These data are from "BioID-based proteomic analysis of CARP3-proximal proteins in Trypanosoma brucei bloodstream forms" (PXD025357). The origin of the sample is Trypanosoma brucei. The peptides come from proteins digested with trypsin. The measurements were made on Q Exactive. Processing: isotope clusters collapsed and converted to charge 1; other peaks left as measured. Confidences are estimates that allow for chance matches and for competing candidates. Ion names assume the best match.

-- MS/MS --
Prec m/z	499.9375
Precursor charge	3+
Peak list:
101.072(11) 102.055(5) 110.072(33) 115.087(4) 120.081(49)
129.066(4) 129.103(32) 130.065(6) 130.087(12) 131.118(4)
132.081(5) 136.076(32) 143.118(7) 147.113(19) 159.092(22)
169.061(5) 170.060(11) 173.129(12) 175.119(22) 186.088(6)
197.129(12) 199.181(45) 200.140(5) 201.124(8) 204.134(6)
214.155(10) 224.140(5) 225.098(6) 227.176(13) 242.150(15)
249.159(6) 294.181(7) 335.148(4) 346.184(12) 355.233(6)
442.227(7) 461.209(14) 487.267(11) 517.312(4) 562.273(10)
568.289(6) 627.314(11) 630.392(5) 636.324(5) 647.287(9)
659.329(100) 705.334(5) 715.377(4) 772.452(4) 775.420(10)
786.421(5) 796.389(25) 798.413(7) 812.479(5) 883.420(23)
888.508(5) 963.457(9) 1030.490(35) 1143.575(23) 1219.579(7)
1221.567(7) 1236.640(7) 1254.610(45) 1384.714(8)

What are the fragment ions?
659.329	y5
120.081	Imm-F
1254.610	y10-NH3
199.181	a2
1030.490	y8
110.072	Imm-H
796.389	y6
883.420	y7
1143.575	y9
175.119	y1
242.150	int(LQ)
227.176	b2
627.314	y10-H2O^2
101.072	Imm-Q
562.273	y4
214.155	int(LQ-CO)
1384.714	y11
225.098	int(SH)
355.233	b3
636.324	y10^2
335.148	y2

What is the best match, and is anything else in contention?
ILQLFSHPNIC[Carbamidomethyl]R
Probability: 0.99

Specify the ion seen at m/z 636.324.
The annotation at m/z 636.324 is y10^2, which stands for the last 10 residues (QLFSHPNICR), charge 2+.